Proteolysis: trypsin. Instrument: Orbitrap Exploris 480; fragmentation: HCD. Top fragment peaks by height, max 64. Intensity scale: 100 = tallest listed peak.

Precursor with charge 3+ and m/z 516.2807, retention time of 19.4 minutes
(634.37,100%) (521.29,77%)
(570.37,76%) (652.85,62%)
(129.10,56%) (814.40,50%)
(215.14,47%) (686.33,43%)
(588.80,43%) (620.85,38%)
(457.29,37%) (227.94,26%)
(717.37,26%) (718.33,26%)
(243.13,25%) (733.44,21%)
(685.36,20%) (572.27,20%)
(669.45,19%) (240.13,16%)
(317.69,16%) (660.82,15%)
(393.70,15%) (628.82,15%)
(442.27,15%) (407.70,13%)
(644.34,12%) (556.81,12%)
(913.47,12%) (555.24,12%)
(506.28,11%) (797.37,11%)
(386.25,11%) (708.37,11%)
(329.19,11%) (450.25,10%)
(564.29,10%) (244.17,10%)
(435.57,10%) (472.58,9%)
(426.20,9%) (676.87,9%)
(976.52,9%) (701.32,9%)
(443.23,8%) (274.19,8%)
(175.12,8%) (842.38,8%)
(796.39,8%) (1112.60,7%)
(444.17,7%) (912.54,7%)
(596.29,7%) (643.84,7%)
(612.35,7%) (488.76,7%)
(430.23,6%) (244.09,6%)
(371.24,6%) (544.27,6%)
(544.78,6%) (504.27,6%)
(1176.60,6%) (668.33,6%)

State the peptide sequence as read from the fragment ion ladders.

The precursor's neutral mass is 1545.820 Da, given m/z 516.2807 and charge 3+.

The y-ion series, read from the C-terminus, with a start of 19.018 (water plus a proton):
y 450.25: +431.23 = an unresolved gap
y 521.29: +71.04 = A
y 634.37: +113.08 = L/I
y 733.44: +99.07 = V
y 976.52: +243.08 = a gap consistent with D + Q, or E + N
y 1176.60: +200.08 = a gap consistent with A + E
Taking the last y ion from MH+ leaves 370.23 = an unresolved gap

We read the b series from the N-terminus, starting from a proton (1.007):
b2 243.13: +242.12 = a gap consistent with E + L/I, or K + N
b4 442.27: +199.14 = a gap consistent with A + K
b6 685.36: +243.09 = a gap consistent with D + Q, or E + N, or G + W
b7 814.40: +129.04 = E
b8 913.47: +99.07 = V

Given the precursor mass, the b ion at 243.13 and the y ion at 1176.60 break bonds that are 128.10 apart: K
Given the precursor mass, the b ion at 442.27 and the y ion at 1176.60 break bonds that are 71.04 apart: A
Given the precursor mass, the b ion at 442.27 and the y ion at 976.52 break bonds that are 129.04 apart: E
Given the precursor mass, the b ion at 685.36 and the y ion at 976.52 break bonds that are 114.05 apart: N

Together the steps give {242.12}KAENEVLA{431.23}, with each open stretch written as its mass. Any L could be I.

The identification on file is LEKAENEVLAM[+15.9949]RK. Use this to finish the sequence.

242.12: LE, 242.127 by calculation
431.23: M[+15.9949]RK, 431.231 by calculation
The peptide's calculated mass is 1545.818 Da.

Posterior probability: 99%
Ion assignments: {"y3": 450.25, "y4": 521.29, "y5": 634.37, "y5++": 317.69, "y6": 733.44, "y8": 976.52, "y8++": 488.76, "y10": 1176.60, "y10++": 588.80, "y11++": 652.85, "y11+++": 435.57, "y12++": 717.37, "b2": 243.13, "b4": 442.27, "b6": 685.36, "b7": 814.40, "b7++": 407.70, "b8": 913.47, "y1-H2O": 129.10, "y3-CH4SO": 386.25, "y4-CH4SO": 457.29, "y4-NH3": 504.27, "y5-CH4SO": 570.37, "y9-H2O++": 544.27, "y9-NH3++": 544.78, "y10-CH4SO++": 556.81, "y11-CH4SO++": 620.85, "y11-H2O++": 643.84, "y11-NH3++": 644.34, "y12-H2O++": 708.37, "b6-NH3": 668.33, "b7-H2O": 796.39, "b7-NH3": 797.37, "a2": 215.14, "internal EN": 244.09, "internal AENE": 444.17}